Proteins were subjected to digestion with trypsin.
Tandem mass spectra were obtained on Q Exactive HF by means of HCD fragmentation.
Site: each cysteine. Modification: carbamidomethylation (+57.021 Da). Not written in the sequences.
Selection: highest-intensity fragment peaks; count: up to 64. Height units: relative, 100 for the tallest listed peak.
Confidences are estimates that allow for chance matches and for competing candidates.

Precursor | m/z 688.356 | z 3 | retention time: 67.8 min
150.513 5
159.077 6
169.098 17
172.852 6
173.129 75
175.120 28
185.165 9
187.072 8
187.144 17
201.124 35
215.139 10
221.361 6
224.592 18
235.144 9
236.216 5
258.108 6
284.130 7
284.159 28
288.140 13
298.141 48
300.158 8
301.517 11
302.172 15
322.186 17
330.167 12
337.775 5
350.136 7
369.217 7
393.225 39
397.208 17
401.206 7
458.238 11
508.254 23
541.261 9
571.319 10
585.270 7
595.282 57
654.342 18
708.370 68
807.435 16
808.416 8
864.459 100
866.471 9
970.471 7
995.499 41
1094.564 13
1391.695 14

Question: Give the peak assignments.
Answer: 175.12 [y1]; 393.23 [y3]; 508.25 [y4]; 595.28 [y5]; 298.14 [y5++]; 708.37 [y6]; 807.44 [y7]; 864.46 [y8]; 995.50 [y9]; 1094.56 [y10]; 1391.70 [y13]; 201.12 [b2]; 302.17 [b3]; 284.16 [b3-H2O]; 654.34 [b7-H2O]; 173.13 [a2]; 159.08 [DA-CO internal]; 169.10 [AP internal]; 187.07 [DA internal]; 187.14 [IT-CO internal]; 215.14 [IT internal]; 258.11 [DAA internal]; 288.14 [VMG internal]; 300.16 [IDA internal]; 330.17 [TID internal]; 350.14 [SDF internal]; 397.21 [PAEV internal]; 401.21 [TIDA internal]; 585.27 [PAEVMG internal]

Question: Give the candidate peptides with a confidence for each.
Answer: SITIDAAPAEVMGVISDFAR - 0.99

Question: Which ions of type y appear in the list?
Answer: y1, y3, y4, y5, y6, y7, y8, y9, y10 and y13.

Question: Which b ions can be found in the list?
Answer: b2 and b3.

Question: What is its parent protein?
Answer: SRPBCC family protein (OGH68_09335, A0ABY6I746), residues 8 to 27.